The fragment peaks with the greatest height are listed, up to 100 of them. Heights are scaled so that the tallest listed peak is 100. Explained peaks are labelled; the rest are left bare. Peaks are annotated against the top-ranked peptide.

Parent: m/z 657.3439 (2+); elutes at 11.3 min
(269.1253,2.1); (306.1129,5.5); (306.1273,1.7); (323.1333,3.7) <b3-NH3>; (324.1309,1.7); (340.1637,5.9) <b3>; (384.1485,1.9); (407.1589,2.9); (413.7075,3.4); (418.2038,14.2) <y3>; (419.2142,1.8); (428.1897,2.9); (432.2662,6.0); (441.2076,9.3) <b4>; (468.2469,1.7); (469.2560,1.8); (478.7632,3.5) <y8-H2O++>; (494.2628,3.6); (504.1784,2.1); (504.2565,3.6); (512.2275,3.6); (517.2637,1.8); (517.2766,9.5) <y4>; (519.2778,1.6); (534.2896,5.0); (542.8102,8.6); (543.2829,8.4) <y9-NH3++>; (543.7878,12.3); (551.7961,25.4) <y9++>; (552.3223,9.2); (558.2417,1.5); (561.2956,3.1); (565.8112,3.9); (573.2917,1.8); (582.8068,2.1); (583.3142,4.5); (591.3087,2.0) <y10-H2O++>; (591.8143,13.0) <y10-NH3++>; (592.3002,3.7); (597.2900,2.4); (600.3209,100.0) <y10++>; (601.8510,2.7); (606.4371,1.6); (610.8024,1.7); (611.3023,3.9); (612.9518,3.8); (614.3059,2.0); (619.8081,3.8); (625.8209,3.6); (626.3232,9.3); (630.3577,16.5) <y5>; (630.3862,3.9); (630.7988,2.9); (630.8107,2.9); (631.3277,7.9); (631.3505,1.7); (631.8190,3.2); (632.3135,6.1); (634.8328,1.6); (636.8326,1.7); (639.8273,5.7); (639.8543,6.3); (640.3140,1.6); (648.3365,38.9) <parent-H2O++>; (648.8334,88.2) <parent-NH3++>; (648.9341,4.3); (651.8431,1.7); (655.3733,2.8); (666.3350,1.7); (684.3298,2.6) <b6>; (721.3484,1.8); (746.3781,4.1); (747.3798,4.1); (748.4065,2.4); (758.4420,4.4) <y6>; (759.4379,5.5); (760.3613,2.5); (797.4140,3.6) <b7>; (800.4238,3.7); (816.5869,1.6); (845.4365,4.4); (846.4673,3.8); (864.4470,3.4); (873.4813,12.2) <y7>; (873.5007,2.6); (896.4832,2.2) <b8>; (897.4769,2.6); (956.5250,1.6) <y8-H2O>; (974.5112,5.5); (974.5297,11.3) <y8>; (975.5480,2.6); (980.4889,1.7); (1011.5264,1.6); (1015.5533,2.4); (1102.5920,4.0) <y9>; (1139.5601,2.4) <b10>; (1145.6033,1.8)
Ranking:
1. NPQTDKLVNER (confidence 99%)
PTMs: none; Precursor error: -0.2 ppm; Intensity explained: 60%; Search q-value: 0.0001; Observed mass: 1312.673 Da; Order not fixed by the main ion series: N9-E10

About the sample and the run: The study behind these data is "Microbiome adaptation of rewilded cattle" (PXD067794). The sample is from Bos taurus. Sample details: material: feces; setting: rewilded free-ranging herd, forest and coastal foraging; extract: microbial cell protein, in-gel tryptic digest. Protease: trypsin. Note that the instrument was timsTOF Pro.